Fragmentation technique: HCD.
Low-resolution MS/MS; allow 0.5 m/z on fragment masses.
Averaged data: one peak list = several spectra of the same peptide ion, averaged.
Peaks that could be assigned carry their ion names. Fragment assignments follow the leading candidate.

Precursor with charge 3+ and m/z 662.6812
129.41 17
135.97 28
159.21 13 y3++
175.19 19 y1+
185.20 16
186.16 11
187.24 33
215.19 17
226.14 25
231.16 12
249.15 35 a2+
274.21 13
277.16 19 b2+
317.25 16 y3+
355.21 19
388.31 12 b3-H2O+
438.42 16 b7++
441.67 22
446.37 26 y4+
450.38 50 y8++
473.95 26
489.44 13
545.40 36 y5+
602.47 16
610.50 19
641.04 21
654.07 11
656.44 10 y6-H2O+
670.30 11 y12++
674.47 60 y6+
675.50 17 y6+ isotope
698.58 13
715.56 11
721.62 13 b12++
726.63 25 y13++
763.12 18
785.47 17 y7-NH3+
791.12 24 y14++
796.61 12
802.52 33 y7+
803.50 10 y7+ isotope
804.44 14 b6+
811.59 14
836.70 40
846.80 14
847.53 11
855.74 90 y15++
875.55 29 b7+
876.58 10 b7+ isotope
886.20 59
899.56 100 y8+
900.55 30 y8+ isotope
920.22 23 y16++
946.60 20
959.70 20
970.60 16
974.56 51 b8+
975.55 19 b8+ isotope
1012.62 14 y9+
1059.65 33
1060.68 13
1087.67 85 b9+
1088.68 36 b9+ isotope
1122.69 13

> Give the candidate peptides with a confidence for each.
FEEELRAVLPQEVEAAR
Confidence: very strong